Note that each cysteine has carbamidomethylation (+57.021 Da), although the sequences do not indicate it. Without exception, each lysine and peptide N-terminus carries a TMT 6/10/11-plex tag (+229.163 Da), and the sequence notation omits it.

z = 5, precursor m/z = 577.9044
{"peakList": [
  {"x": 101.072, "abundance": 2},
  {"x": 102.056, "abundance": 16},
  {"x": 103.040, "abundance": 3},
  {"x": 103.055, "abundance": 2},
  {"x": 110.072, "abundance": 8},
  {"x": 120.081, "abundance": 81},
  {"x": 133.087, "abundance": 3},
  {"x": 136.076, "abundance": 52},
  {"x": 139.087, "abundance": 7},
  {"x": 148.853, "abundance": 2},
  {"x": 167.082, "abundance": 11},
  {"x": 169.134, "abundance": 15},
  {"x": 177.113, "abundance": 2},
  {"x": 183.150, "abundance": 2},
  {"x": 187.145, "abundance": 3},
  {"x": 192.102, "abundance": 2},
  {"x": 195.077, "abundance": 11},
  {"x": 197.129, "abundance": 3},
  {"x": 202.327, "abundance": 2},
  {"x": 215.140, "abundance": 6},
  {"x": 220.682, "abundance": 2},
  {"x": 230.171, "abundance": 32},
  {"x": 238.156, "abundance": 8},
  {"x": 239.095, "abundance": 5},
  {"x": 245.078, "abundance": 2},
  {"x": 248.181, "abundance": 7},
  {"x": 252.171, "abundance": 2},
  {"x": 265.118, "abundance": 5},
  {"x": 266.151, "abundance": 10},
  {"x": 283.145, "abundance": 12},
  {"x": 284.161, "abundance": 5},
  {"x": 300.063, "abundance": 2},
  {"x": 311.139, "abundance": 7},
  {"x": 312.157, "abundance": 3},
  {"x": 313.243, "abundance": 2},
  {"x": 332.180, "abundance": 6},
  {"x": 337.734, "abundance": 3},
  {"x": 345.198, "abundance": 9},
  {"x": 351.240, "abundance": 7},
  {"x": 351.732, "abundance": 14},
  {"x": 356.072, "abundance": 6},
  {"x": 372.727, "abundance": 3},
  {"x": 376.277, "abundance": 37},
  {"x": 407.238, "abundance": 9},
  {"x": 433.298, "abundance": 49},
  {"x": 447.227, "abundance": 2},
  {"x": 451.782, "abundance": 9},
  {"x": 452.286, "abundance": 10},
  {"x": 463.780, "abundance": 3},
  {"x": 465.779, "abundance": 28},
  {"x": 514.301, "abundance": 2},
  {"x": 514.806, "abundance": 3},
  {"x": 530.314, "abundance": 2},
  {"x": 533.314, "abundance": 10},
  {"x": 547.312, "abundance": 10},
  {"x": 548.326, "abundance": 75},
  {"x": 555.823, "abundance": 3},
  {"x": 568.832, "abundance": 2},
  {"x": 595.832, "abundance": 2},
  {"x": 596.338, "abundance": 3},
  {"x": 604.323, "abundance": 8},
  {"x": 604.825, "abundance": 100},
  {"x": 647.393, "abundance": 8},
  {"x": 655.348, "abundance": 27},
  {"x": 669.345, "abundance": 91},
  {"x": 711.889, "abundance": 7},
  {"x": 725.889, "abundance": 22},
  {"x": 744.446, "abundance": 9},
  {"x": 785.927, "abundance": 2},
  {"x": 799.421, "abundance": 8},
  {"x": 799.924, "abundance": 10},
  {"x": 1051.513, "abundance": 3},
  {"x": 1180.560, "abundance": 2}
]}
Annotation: y1 = 376.277, y2 = 433.298, y3 = 548.326, y4 = 647.393, y5 = 744.446, y5++ = 372.727, b1 = 345.198, b2++ = 351.732, b4++ = 465.779, b5++ = 547.312, b6++ = 604.825, b7++ = 669.345, b8++ = 725.889, b9++ = 799.421, y3-H2O = 530.314, y3-NH3++ = 266.151, y6-H3PO4++ = 407.238, y7-H3PO4++ = 463.780, y8-H3PO4++ = 514.301, y9-H3PO4++ = 595.832, PV-CO internal = 169.134, TL-CO internal = 187.145, PV internal = 197.129, TL internal = 215.140, DE internal = 245.078, YT internal = 265.118, FY-CO internal = 283.145, FY internal = 311.139, PVD internal = 312.157, immonium E = 102.056, immonium F = 120.081, immonium Y = 136.076, whole tag = 230.171, y8-H3PO4++ iso1 = 514.806, y9-H3PO4++ iso1 = 596.338, b9++ iso1 = 799.924
Best hit: DKPMYDEIFYTLS[Phospho]PVDGK, 0.98
PTMs: phosphorylation on S13; Formula: C121[13C]12H205N23[15N]3O40PS; Calculated monoisotopic mass: 2884.4578 Da; Precursor neutral mass: 2884.486 Da; Order not fixed by the main ion series: P3-M4, Y10-S13

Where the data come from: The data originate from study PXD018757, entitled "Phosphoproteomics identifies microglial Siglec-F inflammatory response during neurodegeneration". Biological source: Mus musculus. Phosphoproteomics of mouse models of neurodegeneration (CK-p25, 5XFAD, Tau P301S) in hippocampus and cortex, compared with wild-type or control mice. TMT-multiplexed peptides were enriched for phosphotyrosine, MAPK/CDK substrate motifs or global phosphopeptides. Conditions of this sample: method: TMT labelled, phosphopeptide enrichment, LC-MS/MS. Digestion enzyme: trypsin. Which fragmentation method? HCD.